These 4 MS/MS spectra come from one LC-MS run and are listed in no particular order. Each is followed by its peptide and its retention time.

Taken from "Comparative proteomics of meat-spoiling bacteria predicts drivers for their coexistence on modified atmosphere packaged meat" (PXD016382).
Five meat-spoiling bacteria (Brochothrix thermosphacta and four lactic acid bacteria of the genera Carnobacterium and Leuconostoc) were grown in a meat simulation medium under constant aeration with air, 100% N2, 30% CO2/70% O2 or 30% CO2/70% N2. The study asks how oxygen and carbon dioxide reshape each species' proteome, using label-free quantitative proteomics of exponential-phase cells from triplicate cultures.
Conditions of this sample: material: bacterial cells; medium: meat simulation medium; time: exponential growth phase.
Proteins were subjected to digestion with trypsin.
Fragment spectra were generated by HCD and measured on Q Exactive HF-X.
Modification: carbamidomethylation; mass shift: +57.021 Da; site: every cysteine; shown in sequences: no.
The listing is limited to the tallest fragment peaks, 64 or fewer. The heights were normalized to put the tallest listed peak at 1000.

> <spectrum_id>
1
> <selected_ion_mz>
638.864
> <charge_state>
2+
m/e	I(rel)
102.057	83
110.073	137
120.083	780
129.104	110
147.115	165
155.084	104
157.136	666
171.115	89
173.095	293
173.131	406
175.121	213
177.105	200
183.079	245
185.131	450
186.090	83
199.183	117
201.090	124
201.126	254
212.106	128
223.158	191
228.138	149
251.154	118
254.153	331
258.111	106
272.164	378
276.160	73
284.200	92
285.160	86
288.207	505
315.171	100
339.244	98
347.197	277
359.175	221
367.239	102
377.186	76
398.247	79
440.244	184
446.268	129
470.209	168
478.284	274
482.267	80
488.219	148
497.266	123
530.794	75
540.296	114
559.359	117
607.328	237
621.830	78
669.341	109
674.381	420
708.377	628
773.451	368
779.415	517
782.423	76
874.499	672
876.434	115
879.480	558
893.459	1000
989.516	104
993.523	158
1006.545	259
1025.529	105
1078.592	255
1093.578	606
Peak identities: 102.057 imm. E, 110.073 imm. H, 171.115 b2, 175.121 y1, 284.200 b3, 288.207 y2, 398.247 b4, 440.244 y7(2+), 497.266 y8(2+), 540.296 y4, 669.341 y5, 782.423 y6, 879.480 y7, 989.516 b9, 993.523 y8
Top candidate: LGINPLEHDIR (firm)
Recorded at 50.3 min

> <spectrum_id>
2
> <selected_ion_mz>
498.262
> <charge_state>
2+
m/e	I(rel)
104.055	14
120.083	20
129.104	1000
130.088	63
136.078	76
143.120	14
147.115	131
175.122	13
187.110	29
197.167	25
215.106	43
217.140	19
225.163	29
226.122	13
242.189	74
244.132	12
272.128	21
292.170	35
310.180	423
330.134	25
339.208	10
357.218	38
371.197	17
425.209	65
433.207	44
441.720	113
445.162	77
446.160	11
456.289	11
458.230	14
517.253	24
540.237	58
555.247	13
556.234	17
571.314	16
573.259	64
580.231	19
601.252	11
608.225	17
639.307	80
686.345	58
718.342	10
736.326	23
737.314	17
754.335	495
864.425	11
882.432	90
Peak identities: 129.104 y1-H2O, 130.088 y1-NH3, 136.078 imm. Y, 147.115 y1, 187.110 int. DV-CO, 215.106 int. DV, 225.163 b2-NH3, 242.189 b2, 244.132 int. KD, 292.170 y2-H2O, 310.180 y2, 330.134 int. DVD, 339.208 b3-H2O, 357.218 b3, 425.209 y3, 433.207 y7-NH3(2+), 441.720 y7(2+), 445.162 int. DVDD, 456.289 b4, 458.230 int. KDVD, 540.237 y4, 571.314 b5, 639.307 y5, 686.345 b6, 736.326 y6-H2O, 737.314 y6-NH3, 754.335 y6, 864.425 y7-H2O, 882.432 y7
Top candidate: LKDVDDYK (firm)
Recorded at 34.6 min

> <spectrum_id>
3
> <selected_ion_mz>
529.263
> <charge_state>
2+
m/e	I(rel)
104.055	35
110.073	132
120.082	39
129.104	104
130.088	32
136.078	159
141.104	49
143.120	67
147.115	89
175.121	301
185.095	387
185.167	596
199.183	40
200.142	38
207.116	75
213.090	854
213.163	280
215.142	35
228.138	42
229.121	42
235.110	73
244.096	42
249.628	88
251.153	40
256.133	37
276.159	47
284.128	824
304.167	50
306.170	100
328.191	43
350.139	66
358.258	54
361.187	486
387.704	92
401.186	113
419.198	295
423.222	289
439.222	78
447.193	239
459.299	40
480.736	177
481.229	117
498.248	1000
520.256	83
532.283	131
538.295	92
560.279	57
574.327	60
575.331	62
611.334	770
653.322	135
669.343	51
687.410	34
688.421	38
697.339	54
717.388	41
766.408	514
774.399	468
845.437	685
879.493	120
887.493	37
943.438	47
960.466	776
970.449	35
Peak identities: 110.073 imm. H, 136.078 imm. Y, 175.121 y1, 185.095 a2, 207.116 int. AY-CO, 213.090 b2, 235.110 int. AY, 249.628 y4(2+), 251.153 int. LH, 256.133 a3, 284.128 b3, 304.167 y2, 306.170 y5(2+), 350.139 int. DAY, 361.187 y3, 387.704 y6(2+), 419.198 a4, 423.222 y7(2+), 447.193 b4, 480.736 y8(2+), 498.248 y4, 520.256 parent-H2O(2+), 532.283 a5, 560.279 b5, 611.334 y5, 669.343 a6, 697.339 b6, 774.399 y6, 845.437 y7, 943.438 y8-NH3, 960.466 y8
Top candidate: PDAYLHGER (firm)
Recorded at 44.9 min

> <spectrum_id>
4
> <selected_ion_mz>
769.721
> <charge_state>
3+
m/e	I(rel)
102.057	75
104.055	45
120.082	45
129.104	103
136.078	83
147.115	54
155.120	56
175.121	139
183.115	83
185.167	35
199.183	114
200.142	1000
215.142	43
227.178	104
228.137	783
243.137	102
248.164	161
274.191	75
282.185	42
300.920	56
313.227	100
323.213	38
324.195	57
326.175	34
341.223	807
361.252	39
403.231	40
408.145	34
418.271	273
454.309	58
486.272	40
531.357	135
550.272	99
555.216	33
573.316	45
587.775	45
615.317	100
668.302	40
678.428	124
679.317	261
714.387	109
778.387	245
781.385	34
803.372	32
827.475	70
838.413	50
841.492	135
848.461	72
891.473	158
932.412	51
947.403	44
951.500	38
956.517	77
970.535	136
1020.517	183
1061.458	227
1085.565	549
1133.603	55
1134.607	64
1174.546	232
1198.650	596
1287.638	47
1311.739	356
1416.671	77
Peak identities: 102.057 imm. E, 104.055 imm. M, 175.121 y1, 274.191 y2, 326.175 b3-NH3, 403.231 y3, 486.272 y4-CH4SO, 550.272 y4, 573.316 b5, 587.775 b10(2+), 615.317 y5-CH4SO, 679.317 y5, 714.387 y6-CH4SO, 778.387 y6, 803.372 b7, 827.475 y7-CH4SO, 891.473 y7, 932.412 b8, 956.517 y8-CH4SO, 1020.517 y8, 1061.458 b9, 1133.603 y9, 1134.607 y9 isotope, 1174.546 b10, 1287.638 b11, 1311.739 y11-CH4SO, 1416.671 b12
Top candidate: KVDMVDDEELLELVEM(ox)EVR (firm)
Recorded at 64.2 min